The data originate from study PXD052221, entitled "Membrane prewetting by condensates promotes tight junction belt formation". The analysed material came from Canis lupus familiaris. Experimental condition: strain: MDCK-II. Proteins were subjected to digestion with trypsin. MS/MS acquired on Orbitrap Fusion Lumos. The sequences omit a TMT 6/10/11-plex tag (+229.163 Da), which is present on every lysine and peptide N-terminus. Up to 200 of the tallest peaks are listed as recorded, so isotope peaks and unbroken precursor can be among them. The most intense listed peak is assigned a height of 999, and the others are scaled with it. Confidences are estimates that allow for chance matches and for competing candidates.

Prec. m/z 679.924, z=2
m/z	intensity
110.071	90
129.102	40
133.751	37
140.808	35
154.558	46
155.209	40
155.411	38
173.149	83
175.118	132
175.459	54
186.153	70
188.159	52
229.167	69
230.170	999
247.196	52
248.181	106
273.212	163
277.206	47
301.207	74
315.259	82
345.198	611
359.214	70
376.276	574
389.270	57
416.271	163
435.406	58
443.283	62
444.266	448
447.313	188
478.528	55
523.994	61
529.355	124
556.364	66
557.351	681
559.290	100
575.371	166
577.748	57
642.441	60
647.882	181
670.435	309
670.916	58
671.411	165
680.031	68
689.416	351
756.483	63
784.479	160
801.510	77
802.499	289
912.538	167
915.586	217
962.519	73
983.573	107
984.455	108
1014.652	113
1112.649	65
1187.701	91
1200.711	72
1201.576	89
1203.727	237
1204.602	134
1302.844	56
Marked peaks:
230.170	whole tag
557.351	b3+
345.198	b1+
376.276	y1+
444.266	b2+
689.416	y4+
670.435	b4+
802.499	y5+
915.586	y6+
447.313	y2+
912.538	b6+
575.371	y3+
671.411	prec-NH3++
416.271	a2+
784.479	b5+
529.355	a3+
1014.652	y7+
983.573	b7+
756.483	a5+
642.441	a4+
670.916	prec-H2O++
Potential peptides:
  DVIINQAK | 99%
Modified residues: only the fixed ones
Formula: C55[13C]8H109N13[15N]2O17
Theoretical neutral mass: 1357.8335 Da
Intensity explained: 66%
Bonds covered: 7 of 7
Protein: Echinoderm microtubule-associated protein-like 4 (EML4, A0A8C0TUU9)
Order taken from the database: none